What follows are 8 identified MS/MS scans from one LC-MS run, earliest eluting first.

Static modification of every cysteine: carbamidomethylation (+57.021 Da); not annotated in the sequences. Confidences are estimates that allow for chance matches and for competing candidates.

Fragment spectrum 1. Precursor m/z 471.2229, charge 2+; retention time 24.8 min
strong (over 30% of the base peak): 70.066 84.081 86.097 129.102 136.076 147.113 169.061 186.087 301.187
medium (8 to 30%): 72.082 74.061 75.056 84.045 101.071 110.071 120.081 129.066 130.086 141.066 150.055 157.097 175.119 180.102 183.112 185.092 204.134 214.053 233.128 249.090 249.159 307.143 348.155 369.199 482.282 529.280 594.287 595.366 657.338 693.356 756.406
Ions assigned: y(1)+ +K at 147.113, y(5)+ at 594.287, y(6)+ +V at 693.356, b(2)+ +TM[+15.9949] at 249.090, b(3)+ +V at 348.155, y(1)-H2O+ at 129.102, y(1)-NH3+ at 130.086, b(2)-CH4SO+ at 185.092, a(1)+ at 74.061, Imm-V at 72.082, Imm-Q-NH3 at 84.045, Imm-K-NH3 at 84.081, Imm-Q at 101.071, Imm-F at 120.081
Top hit: TM[+15.9949]VDQGFK (probable, 90%)
Molecular formula: C40H64N10O14S | Intensity explained: 28% | Bonds covered: 3 of 7 | Protein: Trifunctional enzyme subunit alpha, mitochondrial (HADHA, A0A671Z208)

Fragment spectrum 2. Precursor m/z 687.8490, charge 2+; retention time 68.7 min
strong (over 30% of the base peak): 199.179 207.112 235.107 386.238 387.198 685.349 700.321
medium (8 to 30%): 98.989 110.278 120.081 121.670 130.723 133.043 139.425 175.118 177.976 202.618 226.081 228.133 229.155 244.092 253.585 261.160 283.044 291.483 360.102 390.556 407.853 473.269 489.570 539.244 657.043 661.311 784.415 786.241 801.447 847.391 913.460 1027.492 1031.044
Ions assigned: y(4)+ at 386.238, y(5)+ +S at 473.269, y(7)+ +PD at 685.349, y(8)+ +V at 784.415, y(9)+ +E at 913.460, y(10)+ +N at 1027.492, b(2)+ +SF at 235.107, a(2)+ at 207.112, NE-H2O internal at 226.081, IN internal at 228.133, NE internal at 244.092, FI internal at 261.160, PDSPAA internal at 539.244, Imm-F at 120.081
Top hit: SFINEVPDSPAAK (confident, 99%)
Molecular formula: C61H95N15O21 | Intensity explained: 50% | Bonds covered: 7 of 12 | Protein: NUBP iron-sulfur cluster assembly factor 1, cytosolic (NUBP1, A0A671XUI6)

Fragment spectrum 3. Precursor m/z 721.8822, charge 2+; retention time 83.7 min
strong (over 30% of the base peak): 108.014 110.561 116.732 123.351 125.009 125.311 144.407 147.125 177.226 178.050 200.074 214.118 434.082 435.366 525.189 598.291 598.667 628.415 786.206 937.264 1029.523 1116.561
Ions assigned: y(8)+ at 1029.523, y(9)+ +S at 1116.561, b(3)+ +AAA at 214.118
Top hit: AAALSDIQQQLER (probable, 90%)
Molecular formula: C60H103N19O22 | Intensity explained: 16% | Bonds covered: 3 of 12 | Protein: Early endosome antigen 1 (EEA1, A0A671X967)

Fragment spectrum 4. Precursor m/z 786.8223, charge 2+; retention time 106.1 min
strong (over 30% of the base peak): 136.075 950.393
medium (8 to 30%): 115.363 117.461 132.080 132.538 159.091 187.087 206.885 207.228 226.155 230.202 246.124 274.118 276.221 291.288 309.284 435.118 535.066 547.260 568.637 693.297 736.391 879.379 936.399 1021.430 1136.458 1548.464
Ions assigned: y(7)+ at 950.393, y(8)+ +A at 1021.430, y(9)+ +D at 1136.458, b(2)+ +SW at 274.118, a(2)+ at 246.124, Imm-Y at 136.075, Imm-W at 159.091
Top hit: SWYDAPCSMNWR (probable, 90%)
Molecular formula: C69H93N19O20S2 | Intensity explained: 45% | Bonds covered: 4 of 11 | Protein: CD209 antigen-like protein C (LOC115577058, A0A671TGU2)

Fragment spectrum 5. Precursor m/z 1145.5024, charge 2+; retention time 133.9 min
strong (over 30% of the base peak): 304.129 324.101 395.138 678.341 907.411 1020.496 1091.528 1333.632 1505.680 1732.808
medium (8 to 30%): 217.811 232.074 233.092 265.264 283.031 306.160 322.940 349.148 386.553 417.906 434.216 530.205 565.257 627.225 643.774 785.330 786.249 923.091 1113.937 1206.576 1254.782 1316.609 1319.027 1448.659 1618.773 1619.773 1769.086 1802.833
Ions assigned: y(2)+ +MR at 306.160, y(3)+ +Q at 434.216, y(4)+ +M at 565.257, y(5)+ +L at 678.341, y(7)+ +ND at 907.411, y(8)+ +I at 1020.496, y(9)+ +A at 1091.528, y(11)+ +QN at 1333.632, y(12)+ +D at 1448.659, y(13)+ +G at 1505.680, y(14)+ +I at 1618.773, y(15)+ +N at 1732.808, b(2)+ +YC at 324.101, b(3)+ +A at 395.138, b(6)+ +YNI at 785.330, y(11)-NH3+ at 1316.609, CA internal at 232.074, AYN internal at 349.148, y(14)+ M+1 at 1619.773
Top hit: YCAYNIGDQNAINDLMQMR (confident, 99%)
Molecular formula: C95H148N28O32S3 | Intensity explained: 64% | Bonds covered: 14 of 18 | Protein: Signal recognition particle subunit SRP68 (SRP68, A0A671YGS2)

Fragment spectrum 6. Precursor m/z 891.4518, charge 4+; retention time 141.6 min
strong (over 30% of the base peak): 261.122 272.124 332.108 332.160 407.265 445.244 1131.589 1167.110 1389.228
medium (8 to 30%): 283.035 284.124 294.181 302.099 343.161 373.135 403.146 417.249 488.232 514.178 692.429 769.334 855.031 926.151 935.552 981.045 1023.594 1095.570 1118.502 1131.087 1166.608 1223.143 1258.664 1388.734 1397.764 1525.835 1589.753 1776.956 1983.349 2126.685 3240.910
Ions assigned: y(2)+ +FK at 294.181, y(3)+ +L at 407.265, y(6)+ +SVV at 692.429, y(8)+ +KD at 935.552, y(12)+ at 1397.764, y(19)++ at 1095.570, y(20)++ +A at 1131.087, y(21)++ +A at 1166.608, y(22)++ +I at 1223.143, y(23)++ +A at 1258.664, y(25)++ +PY at 1388.734, y(25)+++ at 926.151, b(3)+ +AAE at 272.124, b(4)+ +A at 343.161, b(11)+ at 1118.502, b(8)-H2O+ at 769.334, ADD internal at 302.099, TDD internal at 332.108, PYA internal at 332.160, AADD internal at 373.135, ATDD internal at 403.146, IPYA internal at 445.244, y(20)++ M+1 at 1131.589, y(21)++ M+1 at 1167.110
Top hit: AAEATDDIPYAIAADDAIYSKFEVSKDSVVLFK (probable, 90%)
Molecular formula: C162H248N36O54 | Intensity explained: 68% | Bonds covered: 13 of 32 | Protein: Protein disulfide-isomerase (P4HB, A0A671TNP4)

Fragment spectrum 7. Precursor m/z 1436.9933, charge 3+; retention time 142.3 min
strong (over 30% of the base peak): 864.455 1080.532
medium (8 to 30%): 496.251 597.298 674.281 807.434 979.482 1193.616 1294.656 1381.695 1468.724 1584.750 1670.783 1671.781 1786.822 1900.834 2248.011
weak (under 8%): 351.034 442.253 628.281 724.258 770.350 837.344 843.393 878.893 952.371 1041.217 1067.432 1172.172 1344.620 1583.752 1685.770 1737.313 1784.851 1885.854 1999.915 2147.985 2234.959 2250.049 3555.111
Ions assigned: y(4)+ at 496.251, y(5)+ +T at 597.298, y(7)+ +PI at 807.434, y(8)+ +G at 864.455, y(9)+ +D at 979.482, y(10)+ +T at 1080.532, y(11)+ +L at 1193.616, y(12)+ +T at 1294.656, y(13)+ +S at 1381.695, y(14)+ +S at 1468.724, y(15)+ +D at 1583.752, y(16)+ +S at 1670.783, y(18)+ +DD at 1900.834, y(19)+ +V at 1999.915, y(21)+ +TF at 2248.011, b(6)+ at 724.258, b(7)+ +L at 837.344, b(8)+ +D at 952.371, y(33)-NH3++ at 1784.851, PSTCLD internal at 674.281, y(15)+ M+1 at 1584.750, y(16)+ M+1 at 1671.781
Top hit: YDPSTCLDILNNGHSFQVTFVDDSDSSTLTDGPITGTYR (probable, 90%)
Molecular formula: C185H278N48O69S | Intensity explained: 79% | Bonds covered: 18 of 38 | Protein: Carbonic anhydrase (LOC115570135, A0A671WGW8)

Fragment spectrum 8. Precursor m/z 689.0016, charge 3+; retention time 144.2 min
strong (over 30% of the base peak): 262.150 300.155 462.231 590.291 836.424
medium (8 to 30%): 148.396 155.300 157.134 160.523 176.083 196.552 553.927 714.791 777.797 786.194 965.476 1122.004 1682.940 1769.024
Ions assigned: y(2)+ +SR at 262.150, y(4)+ +AE at 462.231, y(5)+ +Q at 590.291, y(7)+ +FV at 836.424, y(8)+ +E at 965.476, b(3)+ +LAD at 300.155, a(2)+ at 157.134
Top hit: LADLMEANLEEFVQAESR (probable, 90%)
Molecular formula: C88H141N23O32S | Intensity explained: 55% | Bonds covered: 6 of 17 | Protein: 2-aminomuconic semialdehyde dehydrogenase (ALDH8A1, A0A671W9X5)

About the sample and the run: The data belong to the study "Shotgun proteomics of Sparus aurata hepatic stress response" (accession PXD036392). This sample is of Sparus aurata origin. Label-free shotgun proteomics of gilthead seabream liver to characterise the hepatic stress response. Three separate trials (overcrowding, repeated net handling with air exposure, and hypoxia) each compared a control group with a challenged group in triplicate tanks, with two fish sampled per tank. Sample details: material: liver; trial: net handling; time: 45 days. The proteins underwent trypsin digestion. Tandem mass spectra were obtained on Q Exactive.